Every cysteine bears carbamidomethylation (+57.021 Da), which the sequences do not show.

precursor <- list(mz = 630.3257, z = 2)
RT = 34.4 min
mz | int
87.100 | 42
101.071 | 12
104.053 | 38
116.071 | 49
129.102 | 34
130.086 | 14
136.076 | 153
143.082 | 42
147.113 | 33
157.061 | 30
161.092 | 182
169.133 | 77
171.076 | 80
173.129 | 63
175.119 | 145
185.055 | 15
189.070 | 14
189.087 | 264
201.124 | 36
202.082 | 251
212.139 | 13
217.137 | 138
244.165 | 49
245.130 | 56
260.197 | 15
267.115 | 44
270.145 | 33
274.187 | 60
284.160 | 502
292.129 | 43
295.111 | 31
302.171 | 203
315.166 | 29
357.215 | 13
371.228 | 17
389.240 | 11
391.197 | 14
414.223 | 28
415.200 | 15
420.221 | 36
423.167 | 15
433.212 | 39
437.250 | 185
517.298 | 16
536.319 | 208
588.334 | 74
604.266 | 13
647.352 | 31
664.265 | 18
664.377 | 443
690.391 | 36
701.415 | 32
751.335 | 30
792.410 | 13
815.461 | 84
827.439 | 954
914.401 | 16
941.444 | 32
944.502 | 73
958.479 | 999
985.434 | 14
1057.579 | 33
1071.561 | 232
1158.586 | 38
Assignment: TSIMYQVYVR [0.99]
Elemental formula: C57H90N14O16S
Monoisotopic mass: 1258.6380 Da
Backbone bonds with an ion: 9 of 9
Protein: alpha-glucosidase (NEZAVI_LOCUS11507, A0A9P0MRX4)
Residues: 35-44
Organism: Nezara viridula
Observed mass: 1258.637 Da
Order not shown by the fragments: none
Annotated peaks: 101.07 = immonium Q, 104.05 = immonium M, 136.08 = immonium Y, 161.09 = a2, 171.08 = b2-H2O, 173.13 = int SI-CO, 175.12 = y1, 189.09 = b2, 201.12 = int SI, 217.14 = int IM-CO, 245.13 = int IM, 267.12 = int MY-CO, 274.19 = y2, 284.16 = b3-H2O, 292.13 = int YQ, 295.11 = int MY, 302.17 = b3, 391.20 = int YQV, 414.22 = y6++, 415.20 = b4-H2O, 420.22 = y3-NH3, 423.17 = int MYQ, 433.21 = b4, 437.25 = y3, 536.32 = y4, 647.35 = y5-NH3, 664.38 = y5, 827.44 = y6, 958.48 = y7, 1071.56 = y8, 1158.59 = y9

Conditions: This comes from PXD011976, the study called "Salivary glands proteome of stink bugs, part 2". In terms of species, the sample is from Nezara viridula. Experimental condition: material: salivary glands; sex and stage: mature female; extract: soluble protein extract, trypsin digest. The protease used was trypsin. Measurements were performed with Q Exactive Plus as the instrument.